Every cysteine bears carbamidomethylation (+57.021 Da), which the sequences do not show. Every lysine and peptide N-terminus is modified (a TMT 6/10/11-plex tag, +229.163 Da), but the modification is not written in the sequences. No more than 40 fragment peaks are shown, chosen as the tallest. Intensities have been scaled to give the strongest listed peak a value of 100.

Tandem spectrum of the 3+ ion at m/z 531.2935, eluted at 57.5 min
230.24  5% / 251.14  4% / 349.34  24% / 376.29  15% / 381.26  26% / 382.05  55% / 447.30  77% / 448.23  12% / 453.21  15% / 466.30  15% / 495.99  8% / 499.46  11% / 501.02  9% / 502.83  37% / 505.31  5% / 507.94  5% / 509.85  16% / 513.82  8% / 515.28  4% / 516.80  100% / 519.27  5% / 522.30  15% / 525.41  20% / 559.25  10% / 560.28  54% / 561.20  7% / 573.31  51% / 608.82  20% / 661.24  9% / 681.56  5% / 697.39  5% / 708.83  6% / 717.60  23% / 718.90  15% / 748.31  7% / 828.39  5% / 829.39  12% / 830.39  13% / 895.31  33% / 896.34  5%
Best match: AACESFHLAK 99%
Modifications: only the fixed ones
Calculated mass: 1590.8594 Da
Precursor error: -0.5 ppm
Matched intensity: 58%
Cleavages seen: 6 of 9
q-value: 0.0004
Neutral mass: 1590.859 Da
Order not shown by the fragments: A1-E4
Fragment annotation:
230.24  5% (?) / 251.14  4% (?) / 349.34  24% (y4²⁺) / 376.29  15% (y1) / 381.26  26% (?) / 382.05  55% (?) / 447.30  77% (y2) / 448.23  12% (?) / 453.21  15% (?) / 466.30  15% (y6²⁺) / 495.99  8% (?) / 499.46  11% (?) / 501.02  9% (?) / 502.83  37% (?) / 505.31  5% (?) / 507.94  5% (?) / 509.85  16% (?) / 513.82  8% (?) / 515.28  4% (?) / 516.80  100% (b7²⁺) / 519.27  5% (?) / 522.30  15% (?) / 525.41  20% (parent-H2O³⁺) / 559.25  10% (?) / 560.28  54% (y3) / 561.20  7% (y3 iso1) / 573.31  51% (b8²⁺) / 608.82  20% (b9²⁺) / 661.24  9% (b4) / 681.56  5% (?) / 697.39  5% (y4) / 708.83  6% (?) / 717.60  23% (?) / 718.90  15% (?) / 748.31  7% (b5) / 828.39  5% (?) / 829.39  12% (?) / 830.39  13% (?) / 895.31  33% (b6) / 896.34  5% (b6 iso1)

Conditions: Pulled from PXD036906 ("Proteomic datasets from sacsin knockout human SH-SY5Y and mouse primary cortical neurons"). The sample was prepared from Mus musculus. Protease for the digest: trypsin. Fragmentation = CID. Fragment tolerance: 0.5 m/z.